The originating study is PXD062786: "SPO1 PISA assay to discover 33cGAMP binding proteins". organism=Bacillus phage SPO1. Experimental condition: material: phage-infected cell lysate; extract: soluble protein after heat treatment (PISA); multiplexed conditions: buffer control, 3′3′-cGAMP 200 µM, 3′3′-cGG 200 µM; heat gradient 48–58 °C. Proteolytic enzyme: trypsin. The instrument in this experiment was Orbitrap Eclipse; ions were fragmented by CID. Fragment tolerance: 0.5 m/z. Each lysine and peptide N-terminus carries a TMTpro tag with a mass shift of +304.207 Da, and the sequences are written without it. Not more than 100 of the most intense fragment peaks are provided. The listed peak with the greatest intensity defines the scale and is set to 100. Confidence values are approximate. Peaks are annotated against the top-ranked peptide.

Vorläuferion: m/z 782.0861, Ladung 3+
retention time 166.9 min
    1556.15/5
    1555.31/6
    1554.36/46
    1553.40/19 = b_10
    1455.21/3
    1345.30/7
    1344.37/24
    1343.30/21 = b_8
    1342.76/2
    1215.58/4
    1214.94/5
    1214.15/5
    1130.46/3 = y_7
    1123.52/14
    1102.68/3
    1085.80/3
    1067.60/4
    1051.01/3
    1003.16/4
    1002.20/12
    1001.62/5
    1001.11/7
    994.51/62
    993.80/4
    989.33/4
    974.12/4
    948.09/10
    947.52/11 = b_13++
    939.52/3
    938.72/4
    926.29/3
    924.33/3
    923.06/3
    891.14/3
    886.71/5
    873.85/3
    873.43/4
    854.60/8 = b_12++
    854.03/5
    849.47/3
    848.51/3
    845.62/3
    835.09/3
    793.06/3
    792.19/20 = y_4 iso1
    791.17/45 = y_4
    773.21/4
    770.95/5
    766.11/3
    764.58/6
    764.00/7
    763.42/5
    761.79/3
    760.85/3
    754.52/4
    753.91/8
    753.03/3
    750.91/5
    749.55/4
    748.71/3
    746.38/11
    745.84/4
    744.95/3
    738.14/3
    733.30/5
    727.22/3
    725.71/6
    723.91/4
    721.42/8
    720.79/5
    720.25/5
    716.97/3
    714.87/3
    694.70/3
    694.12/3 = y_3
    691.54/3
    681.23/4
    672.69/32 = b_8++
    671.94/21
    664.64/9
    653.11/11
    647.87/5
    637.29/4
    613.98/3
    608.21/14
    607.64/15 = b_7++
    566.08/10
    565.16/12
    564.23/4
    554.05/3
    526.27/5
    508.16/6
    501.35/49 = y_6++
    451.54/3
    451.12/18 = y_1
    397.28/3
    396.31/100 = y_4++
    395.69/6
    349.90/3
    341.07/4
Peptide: DVEFQQYEPIPGWK
Posterior probability: 0.99
Other candidates: none close
Chemical formula: C98[13C]14H164N20[15N]4O30
Calculated mass: 2343.2396 Da
Intensity explained: 38%
Backbone bonds with an ion: 6 of 13
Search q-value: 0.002
Residues whose order the peaks leave open: D1-Y7, P9-I10